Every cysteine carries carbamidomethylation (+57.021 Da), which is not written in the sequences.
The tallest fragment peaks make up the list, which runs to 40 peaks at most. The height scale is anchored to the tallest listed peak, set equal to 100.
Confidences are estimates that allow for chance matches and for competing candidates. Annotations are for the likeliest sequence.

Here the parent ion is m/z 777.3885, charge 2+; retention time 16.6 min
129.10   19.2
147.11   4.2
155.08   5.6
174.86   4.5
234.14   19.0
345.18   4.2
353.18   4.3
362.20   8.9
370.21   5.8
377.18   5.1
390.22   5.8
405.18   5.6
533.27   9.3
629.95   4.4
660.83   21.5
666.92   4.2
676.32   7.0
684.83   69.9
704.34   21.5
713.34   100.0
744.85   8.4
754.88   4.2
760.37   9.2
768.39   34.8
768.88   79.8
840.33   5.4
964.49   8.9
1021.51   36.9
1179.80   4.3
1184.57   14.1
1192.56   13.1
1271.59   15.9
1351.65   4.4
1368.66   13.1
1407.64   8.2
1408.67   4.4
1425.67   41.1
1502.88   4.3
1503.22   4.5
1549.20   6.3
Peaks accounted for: {"y13^2": 713.34, "precursor-NH3^2": 768.88, "y12^2": 684.83, "y13": 1425.67, "y9": 1021.51, "precursor-H2O^2": 768.39, "b13^2": 704.34, "b12^2": 660.83, "y1-H2O": 129.10, "y2": 234.14, "y11": 1271.59, "y10": 1184.57, "y12": 1368.66, "b5": 533.27, "y3": 362.20, "y8": 964.49, "y12-NH3^2": 676.32, "b4": 370.21, "int. GPSY": 405.18, "int. GP": 155.08, "b4-NH3": 353.18, "y3-NH3": 345.18, "y1": 147.11}
Peptide call: KGPSYGMSREVQSK
Confidence: 99%
PTMs: none | Molecular formula: C65H108N20O22S | Precursor error: -2.8 ppm | Protein: Transgelin (TAGLN, Q01995) | Species: Homo sapiens | Order not shown by the fragments: M7-V11

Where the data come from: This sample is of Homo sapiens origin. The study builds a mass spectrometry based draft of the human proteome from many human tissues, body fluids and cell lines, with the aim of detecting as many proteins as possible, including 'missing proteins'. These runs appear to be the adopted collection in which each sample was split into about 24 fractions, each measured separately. Fragmentation = HCD.